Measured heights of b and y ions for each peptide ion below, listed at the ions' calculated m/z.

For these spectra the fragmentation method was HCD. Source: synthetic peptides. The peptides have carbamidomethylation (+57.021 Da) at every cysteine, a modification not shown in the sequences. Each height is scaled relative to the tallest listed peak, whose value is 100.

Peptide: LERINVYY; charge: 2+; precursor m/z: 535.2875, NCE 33
	182.0812, 51% [y1]
	243.1339, 1% [b2]
	313.6847, 11% [b5^2]
	345.1445, 24% [y2]
	363.2189, 3% [b6^2]
	399.2350, 6% [b3]
	512.3191, 2% [b4]
	626.3621, 46% [b5]
	725.4304, 100% [b6]
	827.4410, 3% [y6]
	888.4938, 36% [b7]
	956.4836, 2% [y7]

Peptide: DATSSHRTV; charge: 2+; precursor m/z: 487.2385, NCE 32
	110.0706, 3% [immonium H]
	118.0863, 6% [y1]
	187.0713, 42% [b2]
	219.1339, 6% [y2]
	256.6506, 7% [y4^2]
	288.1190, 13% [b3]
	300.1666, 15% [y5^2]
	343.6826, 19% [y6^2]
	375.2350, 19% [y3]
	394.2065, 43% [y7^2]
	428.6990, 4% [b8^2]
	429.7250, 15% [y8^2]
	512.2939, 37% [y4]
	599.3260, 67% [y5]
	686.3580, 100% [y6]
	787.4057, 65% [y7]

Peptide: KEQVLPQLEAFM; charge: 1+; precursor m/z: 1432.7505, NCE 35
	258.1448, 13% [b2]
	297.1267, 5% [y2]
	386.2034, 14% [b3]
	485.2718, 31% [b4]
	497.2065, 2% [y4]
	598.3559, 100% [b5]
	610.2905, 8% [y5]
	695.4086, 9% [b6]
	738.3491, 2% [y6]
	823.4672, 21% [b7]
	835.4019, 93% [y7]
	936.5513, 22% [b8]
	948.4859, 14% [y8]
	1065.5939, 17% [b9]
	1136.6310, 15% [b10]
	1283.6995, 11% [b11]

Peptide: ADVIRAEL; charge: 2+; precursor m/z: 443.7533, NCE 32
	132.1019, 19% [y1]
	187.0713, 24% [b2]
	286.1397, 7% [b3]
	488.2827, 46% [y4]
	555.3250, 9% [b5]
	601.3668, 100% [y5]
	626.3621, 4% [b6]
	700.4352, 84% [y6]
	755.4046, 14% [b7]
	815.4622, 40% [y7]

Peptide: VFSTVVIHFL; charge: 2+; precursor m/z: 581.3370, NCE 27
	247.1441, 48% [b2]
	279.1703, 6% [y2]
	334.1761, 8% [b3]
	416.2292, 42% [y3]
	435.2238, 3% [b4]
	529.3133, 17% [y4]
	534.2922, 3% [b5]
	628.3817, 29% [y5]
	727.4501, 21% [y6]
	828.4978, 20% [y7]
	915.5298, 100% [y8]
	1062.5983, 16% [y9]

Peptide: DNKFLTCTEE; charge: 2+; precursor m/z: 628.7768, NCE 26
	148.0604, 83% [y1]
	230.0771, 15% [b2]
	277.1030, 25% [y2]
	358.1721, 25% [b3]
	360.1898, 7% [b6^2]
	378.1507, 41% [y3]
	440.2051, 3% [b7^2]
	490.7289, 7% [b8^2]
	505.2405, 44% [b4]
	538.1813, 42% [y4]
	555.2502, 5% [b9^2]
	618.3246, 100% [b5]
	639.2290, 55% [y5]
	719.3723, 40% [b6]
	752.3131, 13% [y6]
	879.4029, 26% [b7]
	899.3815, 11% [y7]
	980.4506, 26% [b8]
	1027.4764, 18% [y8]
	1109.4932, 21% [b9]

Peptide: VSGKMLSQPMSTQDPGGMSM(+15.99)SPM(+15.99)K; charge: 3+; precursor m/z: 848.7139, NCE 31
	147.1128, 10% [y1]
	187.1077, 14% [b2]
	294.1482, 7% [y2]
	372.2242, 18% [b4]
	391.2010, 56% [y3]
	416.2233, 7% [b8^2]
	464.7497, 14% [b9^2]
	478.2330, 27% [y4]
	503.2646, 24% [b5]
	527.7219, 69% [y10^2]
	585.2354, 6% [y11^2]
	616.3487, 43% [b6]
	625.2684, 5% [y5]
	703.3807, 19% [b7]
	712.3004, 13% [y6]
	831.4393, 100% [b8]
	843.3409, 6% [y7]
	857.3512, 9% [y16^2]
	900.3624, 13% [y8]
	957.3839, 23% [y9]
	960.4366, 6% [b19^2]
	1054.4366, 88% [y10]
	1059.5326, 10% [b10]
	1146.5646, 4% [b11]
	1169.4635, 15% [y11]
	1247.6123, 4% [b12]
	1297.5221, 3% [y12]
	1485.6018, 5% [y14]
	1490.6978, 11% [b14]